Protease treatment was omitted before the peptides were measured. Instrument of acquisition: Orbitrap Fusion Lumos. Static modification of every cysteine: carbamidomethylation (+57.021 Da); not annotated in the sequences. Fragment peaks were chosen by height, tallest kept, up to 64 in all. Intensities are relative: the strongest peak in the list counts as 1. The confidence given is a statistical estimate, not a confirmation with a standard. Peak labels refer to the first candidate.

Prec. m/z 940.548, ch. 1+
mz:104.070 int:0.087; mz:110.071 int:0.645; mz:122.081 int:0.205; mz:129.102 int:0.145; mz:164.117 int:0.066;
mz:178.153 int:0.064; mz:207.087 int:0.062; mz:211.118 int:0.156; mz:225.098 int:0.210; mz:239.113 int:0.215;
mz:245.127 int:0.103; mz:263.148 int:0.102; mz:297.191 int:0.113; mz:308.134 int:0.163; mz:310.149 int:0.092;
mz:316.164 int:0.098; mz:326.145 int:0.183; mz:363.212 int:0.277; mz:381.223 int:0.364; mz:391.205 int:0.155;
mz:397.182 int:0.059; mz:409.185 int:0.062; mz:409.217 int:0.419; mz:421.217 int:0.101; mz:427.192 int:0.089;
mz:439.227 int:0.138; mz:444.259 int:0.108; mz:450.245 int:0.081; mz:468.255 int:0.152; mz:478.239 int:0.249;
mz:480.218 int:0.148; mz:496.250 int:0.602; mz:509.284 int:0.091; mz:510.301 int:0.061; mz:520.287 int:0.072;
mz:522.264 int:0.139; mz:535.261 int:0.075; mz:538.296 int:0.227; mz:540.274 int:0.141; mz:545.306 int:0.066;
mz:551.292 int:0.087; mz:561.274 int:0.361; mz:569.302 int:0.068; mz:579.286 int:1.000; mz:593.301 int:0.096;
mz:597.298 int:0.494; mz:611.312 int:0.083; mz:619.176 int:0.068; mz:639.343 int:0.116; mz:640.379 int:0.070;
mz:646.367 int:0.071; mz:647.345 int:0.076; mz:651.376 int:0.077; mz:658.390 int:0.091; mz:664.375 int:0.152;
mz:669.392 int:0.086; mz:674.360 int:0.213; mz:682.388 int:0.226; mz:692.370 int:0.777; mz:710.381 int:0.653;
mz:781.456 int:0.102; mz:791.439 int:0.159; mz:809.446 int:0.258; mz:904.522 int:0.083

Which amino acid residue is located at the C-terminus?
L/I, leucine or isoleucine.

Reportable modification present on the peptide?
Modifications to report: none.

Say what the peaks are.
669.392: y6+, 409.217: b4+, 496.250: b5+ +S, 597.298: b6+ +T, 710.381: b7+ +L, 809.446: b8+ +V, 651.376: y6-H2O+, 391.205: b4-H2O+, 478.239: b5-H2O+, 579.286: b6-H2O+, 692.370: b7-H2O+, 791.439: b8-H2O+, 381.223: a4+, 468.255: a5+, 569.302: a6+, 682.388: a7+, 781.456: a8+, 207.087: int(HS-H2O), 211.118: int(TH-CO), 225.098: int(HS), 239.113: int(TH), 308.134: int(THS-H2O), 310.149: int(ATH), 326.145: int(THS), 397.182: int(ATHS), 427.192: int(THST), 439.227: int(HSTL), 110.071: Imm-H

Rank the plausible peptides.
#1 VATHSTLVL [99%]

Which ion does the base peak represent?
m/z 579.286 is due to b6-H2O+, that is, the first 6 residues (VATHST), charge 1+ after loss of water.

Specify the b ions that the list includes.
b4, b5, b6, b7 and b8.